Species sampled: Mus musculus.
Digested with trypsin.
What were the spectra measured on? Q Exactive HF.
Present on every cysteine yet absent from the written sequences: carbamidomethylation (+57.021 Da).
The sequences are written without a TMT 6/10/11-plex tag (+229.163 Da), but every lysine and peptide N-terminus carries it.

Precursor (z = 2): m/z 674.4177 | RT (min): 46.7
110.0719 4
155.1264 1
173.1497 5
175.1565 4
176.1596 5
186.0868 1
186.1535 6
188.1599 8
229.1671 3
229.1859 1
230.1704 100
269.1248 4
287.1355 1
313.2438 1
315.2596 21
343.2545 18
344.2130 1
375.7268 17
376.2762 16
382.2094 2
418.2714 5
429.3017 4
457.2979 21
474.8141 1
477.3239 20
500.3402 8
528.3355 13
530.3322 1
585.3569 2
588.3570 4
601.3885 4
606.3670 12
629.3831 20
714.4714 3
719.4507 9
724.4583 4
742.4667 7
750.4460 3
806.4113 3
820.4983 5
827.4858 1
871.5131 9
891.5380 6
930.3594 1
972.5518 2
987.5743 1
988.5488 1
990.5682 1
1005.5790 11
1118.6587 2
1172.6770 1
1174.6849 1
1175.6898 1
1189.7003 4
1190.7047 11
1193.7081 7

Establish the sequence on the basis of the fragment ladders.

The precursor's neutral mass is 1346.821 Da, given m/z 674.4177 and charge 2+.

With water plus a proton (19.018) as the starting point, the y ladder from the C-terminus reads:
y1 376.2762: +357.2584 = K(+229.16)
y2 477.3239: +101.0477 = T
y3 606.3670: +129.0431 = E
y4 719.4507: +113.0837 = L/I
y5 820.4983: +101.0476 = T
y6 891.5380: +71.0397 = A
y7 1005.5790: +114.0410 = N
The gap from the last y ion to the whole peptide (MH+) is 342.25, which corresponds to L/I with the terminal +229.16

b ions: N-terminus first, starting mass one proton (1.007):
b1 343.2545: +342.2472 = L/I with the terminal +229.16
b2 457.2979: +114.0434 = N
b3 528.3355: +71.0376 = A
b4 629.3831: +101.0476 = T
b5 742.4667: +113.0836 = L/I
b6 871.5131: +129.0464 = E
b7 972.5518: +101.0387 = T
End of the b ladder to MH+ - H2O: 357.27 = K(+229.16)

Match = INATLETK, mass (calc.) = 1346.818 Da. These steps cannot tell L from I.

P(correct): 99%
Peak identities: internal NA (186.0868); cleaved tag (230.1704); internal NAT-H2O (269.1248); internal NAT (287.1355); a(1) (315.2596); b(1) (343.2545); y(1) (376.2762); a(2) (429.3017); b(2) (457.2979); y(2) (477.3239); a(3) (500.3402); b(3) (528.3355); y(3)-H2O (588.3570); a(4) (601.3885); y(3) (606.3670); b(4) (629.3831); a(5) (714.4714); y(4) (719.4507); b(5)-H2O (724.4583); b(5) (742.4667); y(5) (820.4983); b(6) (871.5131); y(6) (891.5380); b(7) (972.5518); y(7)-H2O (987.5743); y(7)-NH3 (988.5488); y(7) (1005.5790)